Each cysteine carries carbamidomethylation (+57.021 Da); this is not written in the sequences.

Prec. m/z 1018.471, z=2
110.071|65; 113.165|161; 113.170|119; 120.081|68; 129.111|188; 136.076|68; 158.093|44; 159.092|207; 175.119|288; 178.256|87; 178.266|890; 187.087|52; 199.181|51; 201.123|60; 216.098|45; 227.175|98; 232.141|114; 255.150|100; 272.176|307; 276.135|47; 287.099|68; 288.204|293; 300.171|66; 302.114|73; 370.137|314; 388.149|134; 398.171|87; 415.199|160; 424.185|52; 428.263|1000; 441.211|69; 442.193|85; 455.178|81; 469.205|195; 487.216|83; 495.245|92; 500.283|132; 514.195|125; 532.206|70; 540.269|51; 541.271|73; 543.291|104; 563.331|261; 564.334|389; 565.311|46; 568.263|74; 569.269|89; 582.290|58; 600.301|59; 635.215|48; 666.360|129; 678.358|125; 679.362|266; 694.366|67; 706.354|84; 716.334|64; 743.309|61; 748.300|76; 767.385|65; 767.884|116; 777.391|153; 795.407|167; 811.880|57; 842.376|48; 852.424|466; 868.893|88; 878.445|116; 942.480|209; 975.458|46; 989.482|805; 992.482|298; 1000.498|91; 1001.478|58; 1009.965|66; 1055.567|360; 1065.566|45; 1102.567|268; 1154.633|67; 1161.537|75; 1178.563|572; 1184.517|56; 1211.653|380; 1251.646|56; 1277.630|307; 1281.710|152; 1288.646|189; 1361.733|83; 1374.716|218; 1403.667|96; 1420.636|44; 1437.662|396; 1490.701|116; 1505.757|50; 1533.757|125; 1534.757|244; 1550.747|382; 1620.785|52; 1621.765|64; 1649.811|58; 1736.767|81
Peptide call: WIDMSDWIHGETGGYLR, probability 99%
PTMs: none | Theoretical neutral mass: 2034.9258 Da | Bond coverage: 13 of 16 | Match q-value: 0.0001 | Protein: Alpha-galactosidase (Melibiase) protein (agaL1, Q2K084) | Protein positions: 272-288 | Measured neutral mass: 2034.927 Da
Peak assignments: 110.071 (imm(H)); 136.076 (imm(Y)); 158.093 (y1-17); 159.092 (imm(W)); 175.119 (y1); 216.098 (TGG internal); 272.176 (a2); 288.204 (y2); 300.171 (b2); 415.199 (b3); 495.245 (y9^2+); 565.311 (y5); 666.360 (y6); 748.300 (b6); 777.391 (y7-18); 795.407 (y7); 852.424 (y8); 868.893 (y15^2+); 989.482 (y9); 1009.965 (parent-17^2+); 1102.567 (y10); 1184.517 (b9); 1288.646 (y11); 1403.667 (y12); 1490.701 (y13); 1736.767 (y15)

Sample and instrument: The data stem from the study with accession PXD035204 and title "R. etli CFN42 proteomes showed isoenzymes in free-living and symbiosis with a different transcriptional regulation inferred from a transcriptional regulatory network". The sample was sourced from Rhizobium etli CFN 42. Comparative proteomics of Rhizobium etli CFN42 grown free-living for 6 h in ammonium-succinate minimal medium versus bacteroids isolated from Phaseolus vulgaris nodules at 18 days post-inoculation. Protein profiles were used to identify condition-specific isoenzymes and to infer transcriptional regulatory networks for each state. Sample details: strain: CFN42; material: free-living cells; setting: free-living culture; time: 6 h growth; medium: minimal medium with ammonium chloride and succinate. Digestion of the proteins employed trypsin. Acquisition: HCD on LTQ.